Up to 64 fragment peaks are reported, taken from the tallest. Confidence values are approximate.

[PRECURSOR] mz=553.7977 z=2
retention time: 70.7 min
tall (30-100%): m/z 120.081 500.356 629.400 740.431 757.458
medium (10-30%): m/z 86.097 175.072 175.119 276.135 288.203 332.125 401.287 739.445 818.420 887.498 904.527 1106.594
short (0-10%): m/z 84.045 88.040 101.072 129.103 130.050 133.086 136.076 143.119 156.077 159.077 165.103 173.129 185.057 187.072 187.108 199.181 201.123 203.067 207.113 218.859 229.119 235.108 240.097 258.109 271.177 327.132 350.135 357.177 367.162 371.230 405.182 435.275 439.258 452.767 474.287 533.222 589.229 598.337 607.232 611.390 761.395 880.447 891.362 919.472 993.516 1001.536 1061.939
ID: DSFQEVILR, probability 0.99
Mods: none
Formula: C49H79N13O16
Calculated mass: 1105.5768 Da
Mass error: +3.7 ppm
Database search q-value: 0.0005
Neutral mass: 1105.581 Da
Ions assigned: 84.045: Imm-E-18, 86.097: Imm-L/I, 88.040: a1, 101.072: Imm-Q, 120.081: Imm-F, 175.072: a2, 175.119: y1, 185.057: b2-18, 201.123: internal EV-28, 203.067: b2, 207.113: internal SF-28, 229.119: internal EV, 235.108: internal SF, 240.097: internal QE-18, 258.109: internal QE, 271.177: y2-17, 276.135: internal FQ, 288.203: y2, 332.125: b3-18, 350.135: b3, 357.177: internal QEV, 401.287: y3, 452.767: y7^2+, 500.356: y4, 589.229: b5-18, 607.232: b5, 611.390: y5-18, 629.400: y5, 739.445: y6-18, 740.431: y6-17, 757.458: y6, 887.498: y7-17, 904.527: y7

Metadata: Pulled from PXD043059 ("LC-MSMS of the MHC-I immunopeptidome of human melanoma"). Species: Homo sapiens. Conditions of this sample: extract: MHC class I immunoprecipitated peptides. Which protease was used? None; the peptides were measured undigested. MS used: orbitrap.